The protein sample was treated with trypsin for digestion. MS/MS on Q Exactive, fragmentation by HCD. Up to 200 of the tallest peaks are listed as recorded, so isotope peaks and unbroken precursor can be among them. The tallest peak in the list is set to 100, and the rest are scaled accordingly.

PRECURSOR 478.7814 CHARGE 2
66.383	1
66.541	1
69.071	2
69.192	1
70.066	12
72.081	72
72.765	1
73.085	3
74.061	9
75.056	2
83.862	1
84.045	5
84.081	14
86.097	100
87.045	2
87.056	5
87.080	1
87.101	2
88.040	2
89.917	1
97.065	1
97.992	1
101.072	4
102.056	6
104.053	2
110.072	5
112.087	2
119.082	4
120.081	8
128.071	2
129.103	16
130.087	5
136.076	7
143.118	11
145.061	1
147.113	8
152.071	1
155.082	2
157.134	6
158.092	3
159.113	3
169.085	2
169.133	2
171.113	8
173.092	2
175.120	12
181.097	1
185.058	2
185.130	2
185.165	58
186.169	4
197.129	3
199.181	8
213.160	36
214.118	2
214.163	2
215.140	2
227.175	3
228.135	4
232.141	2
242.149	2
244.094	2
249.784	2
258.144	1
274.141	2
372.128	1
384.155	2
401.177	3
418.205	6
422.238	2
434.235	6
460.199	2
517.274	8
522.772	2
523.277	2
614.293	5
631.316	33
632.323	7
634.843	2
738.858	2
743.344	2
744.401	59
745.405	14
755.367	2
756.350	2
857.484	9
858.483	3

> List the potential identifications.
VLLNVNER (very strong)

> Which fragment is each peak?
72.081 (imm. V), 73.085 (imm. V isotope), 84.045 (imm. E-H2O), 86.097 (imm. L/I), 87.056 (imm. N), 102.056 (imm. E), 112.087 (imm. R-NH3), 158.092 (y1-NH3), 175.120 (y1), 185.165 (a2), 186.169 (a2 isotope), 199.181 (LL-CO internal), 213.160 (b2), 214.118 (NV internal), 214.163 (b2 isotope), 227.175 (LL internal), 228.135 (LN internal), 244.094 (NE internal), 401.177 (y3-NH3), 418.205 (y3), 517.274 (y4), 614.293 (y5-NH3), 631.316 (y5), 632.323 (y5 isotope), 744.401 (y6), 745.405 (y6 isotope), 857.484 (y7), 858.483 (y7 isotope)

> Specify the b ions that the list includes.
b2.

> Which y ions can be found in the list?
y1, y3, y4, y5, y6 and y7.

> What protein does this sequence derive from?
Alanine--tRNA ligase (alaS, B0MDQ1, Anaerostipes caccae), residues 539 to 546.